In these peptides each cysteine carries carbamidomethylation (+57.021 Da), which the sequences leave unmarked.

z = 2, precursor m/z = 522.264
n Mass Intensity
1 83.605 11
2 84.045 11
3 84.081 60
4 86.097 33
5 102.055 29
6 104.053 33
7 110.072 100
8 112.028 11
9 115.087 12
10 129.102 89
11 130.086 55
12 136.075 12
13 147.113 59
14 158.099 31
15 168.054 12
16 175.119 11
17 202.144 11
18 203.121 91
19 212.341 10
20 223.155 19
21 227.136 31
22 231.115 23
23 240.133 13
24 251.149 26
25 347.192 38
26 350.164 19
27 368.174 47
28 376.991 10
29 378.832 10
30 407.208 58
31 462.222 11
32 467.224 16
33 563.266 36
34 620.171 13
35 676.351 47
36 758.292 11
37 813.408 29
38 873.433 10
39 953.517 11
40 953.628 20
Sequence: MVHLTDAEK
Probability correct: 99%
Modifications: none | Intensity explained: 79% | Bond coverage: 6 of 8 | Residues the ladder does not order: M1-V2, A7-E8
Peak labels: 84.045 imm. E-H2O, 84.081 imm. K-NH3, 86.097 imm. L/I, 102.055 imm. E, 104.053 imm. M, 110.072 imm. H, 129.102 y1-H2O, 130.086 y1-NH3, 147.113 y1, 203.121 a2, 223.155 int(HL-CO), 231.115 b2, 251.149 int(HL), 347.192 y3, 350.164 b3-H2O, 368.174 b3, 407.208 y7++, 462.222 y4, 467.224 int(HLTD), 563.266 y5, 676.351 y6, 813.408 y7

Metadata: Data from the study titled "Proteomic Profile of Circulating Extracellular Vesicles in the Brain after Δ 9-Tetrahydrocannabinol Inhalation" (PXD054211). The sample was taken from Rattus norvegicus. Conditions of this sample: strain: Wistar; material: cerebrospinal fluid extracellular vesicles; extract: size-exclusion EV isolation, RIPA lysis, tryptic digest. enzyme=trypsin. Instrument of acquisition: Q Exactive HF-X.